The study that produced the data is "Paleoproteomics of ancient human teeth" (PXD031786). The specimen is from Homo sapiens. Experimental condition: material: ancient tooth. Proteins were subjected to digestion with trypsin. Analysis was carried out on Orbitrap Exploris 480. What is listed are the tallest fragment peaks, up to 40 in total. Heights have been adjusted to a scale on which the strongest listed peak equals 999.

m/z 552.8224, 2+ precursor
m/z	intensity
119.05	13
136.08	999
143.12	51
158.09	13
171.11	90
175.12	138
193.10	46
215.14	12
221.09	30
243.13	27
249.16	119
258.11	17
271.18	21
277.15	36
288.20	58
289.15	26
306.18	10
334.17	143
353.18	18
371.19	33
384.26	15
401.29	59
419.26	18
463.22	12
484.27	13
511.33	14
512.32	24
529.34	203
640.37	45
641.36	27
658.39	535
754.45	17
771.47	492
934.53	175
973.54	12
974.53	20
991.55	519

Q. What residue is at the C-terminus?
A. Arginine, R.

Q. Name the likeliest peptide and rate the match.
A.
- LGYLEQLLR 0.99

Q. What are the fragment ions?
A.
136.08 imm(Y)
143.12 a2
158.09 y1-NH3
171.11 b2
175.12 y1
193.10 int(GY-CO)
215.14 int(LE-CO)
221.09 int(GY)
243.13 int(LE)
249.16 int(YL-CO)
258.11 int(EQ)
271.18 y2-NH3
277.15 int(YL)
288.20 y2
306.18 a3
334.17 b3
353.18 int(LEQ-H2O)
371.19 int(LEQ)
384.26 y3-NH3
401.29 y3
463.22 int(GYLE)
484.27 int(LEQL)
511.33 y4-H2O
512.32 y4-NH3
529.34 y4
640.37 y5-H2O
641.36 y5-NH3
658.39 y5
754.45 y6-NH3
771.47 y6
934.53 y7
973.54 y8-H2O
974.53 y8-NH3
991.55 y8

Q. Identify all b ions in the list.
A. b2 and b3.